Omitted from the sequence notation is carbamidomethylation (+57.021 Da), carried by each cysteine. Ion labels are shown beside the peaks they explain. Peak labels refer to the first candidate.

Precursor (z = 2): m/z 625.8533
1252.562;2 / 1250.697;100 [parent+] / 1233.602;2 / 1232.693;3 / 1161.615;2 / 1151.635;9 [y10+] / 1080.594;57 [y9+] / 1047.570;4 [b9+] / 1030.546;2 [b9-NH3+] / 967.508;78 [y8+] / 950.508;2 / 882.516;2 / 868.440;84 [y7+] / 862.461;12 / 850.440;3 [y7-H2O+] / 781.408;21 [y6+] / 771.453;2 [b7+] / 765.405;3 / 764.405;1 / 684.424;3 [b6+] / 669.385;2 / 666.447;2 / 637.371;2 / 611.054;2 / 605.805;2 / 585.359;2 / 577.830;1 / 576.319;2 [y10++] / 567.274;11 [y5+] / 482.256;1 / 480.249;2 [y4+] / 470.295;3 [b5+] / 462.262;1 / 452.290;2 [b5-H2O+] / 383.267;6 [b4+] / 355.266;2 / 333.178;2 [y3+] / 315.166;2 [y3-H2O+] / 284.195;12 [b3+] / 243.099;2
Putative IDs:
- VAIVSK[hydroxyisobutyryl]SFEGK (90%)
Modifications: hydroxyisobutyrylation on K6; Calculated monoisotopic mass: 1249.6918 Da; Precursor error: +0.2 ppm; Bond coverage: 9 of 10

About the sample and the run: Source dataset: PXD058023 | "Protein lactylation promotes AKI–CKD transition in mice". Biological source: Mus musculus. The protein sample was treated with trypsin for digestion. Instrument of acquisition: timsTOF Pro. These are deconvoluted peaks, so an ion of higher charge, the precursor included, can appear at its 1+ m/z.